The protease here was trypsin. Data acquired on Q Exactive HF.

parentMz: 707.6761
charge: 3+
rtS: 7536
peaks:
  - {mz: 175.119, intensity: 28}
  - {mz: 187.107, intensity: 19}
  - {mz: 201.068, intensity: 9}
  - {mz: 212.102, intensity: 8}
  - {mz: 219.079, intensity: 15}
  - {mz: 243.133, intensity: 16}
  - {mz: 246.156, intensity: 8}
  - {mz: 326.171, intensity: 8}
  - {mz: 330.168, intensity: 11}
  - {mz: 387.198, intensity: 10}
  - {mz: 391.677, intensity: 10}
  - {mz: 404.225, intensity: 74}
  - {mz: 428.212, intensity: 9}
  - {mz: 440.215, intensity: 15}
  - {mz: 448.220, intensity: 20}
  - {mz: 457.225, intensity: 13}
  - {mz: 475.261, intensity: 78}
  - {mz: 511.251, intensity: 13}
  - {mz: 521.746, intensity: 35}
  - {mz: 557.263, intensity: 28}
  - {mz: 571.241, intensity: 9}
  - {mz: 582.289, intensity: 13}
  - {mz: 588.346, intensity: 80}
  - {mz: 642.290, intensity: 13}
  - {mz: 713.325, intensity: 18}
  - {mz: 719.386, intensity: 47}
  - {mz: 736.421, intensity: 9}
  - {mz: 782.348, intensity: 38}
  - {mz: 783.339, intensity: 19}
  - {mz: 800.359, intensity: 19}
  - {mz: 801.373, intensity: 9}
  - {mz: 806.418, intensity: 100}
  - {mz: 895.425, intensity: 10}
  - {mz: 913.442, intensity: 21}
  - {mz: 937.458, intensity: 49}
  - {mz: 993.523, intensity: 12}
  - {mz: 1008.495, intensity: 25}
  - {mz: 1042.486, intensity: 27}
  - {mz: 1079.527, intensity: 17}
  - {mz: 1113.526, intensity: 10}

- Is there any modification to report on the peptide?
  No, there is none to report.

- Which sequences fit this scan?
  * MPDLNAASLEAAMSMIAGTAR | 95%

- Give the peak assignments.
  175.119 (y(1)) | 201.068 (int. MS-H2O) | 219.079 (int. MS) | 243.133 (int. LE) | 246.156 (y(2)) | 326.171 (int. PDL) | 330.168 (int. SLE) | 387.198 (y(4)-NH3) | 404.225 (y(4)) | 440.215 (int. PDLN) | 475.261 (y(5)) | 511.251 (int. PDLNA) | 582.289 (int. PDLNAA) | 588.346 (y(6)) | 642.290 (b(6)) | 713.325 (b(7)) | 719.386 (y(7)) | 782.348 (b(8)-H2O) | 783.339 (b(8)-NH3) | 800.359 (b(8)) | 806.418 (y(8)) | 895.425 (b(9)-H2O) | 913.442 (b(9)) | 937.458 (y(9)) | 1008.495 (y(10)) | 1042.486 (b(10)) | 1079.527 (y(11)) | 1113.526 (b(11))

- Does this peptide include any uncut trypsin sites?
  Zero.

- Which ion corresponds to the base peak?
  The ion at m/z 806.418 is y(8), corresponding to the last 8 residues (SMIAGTAR), charge 1+.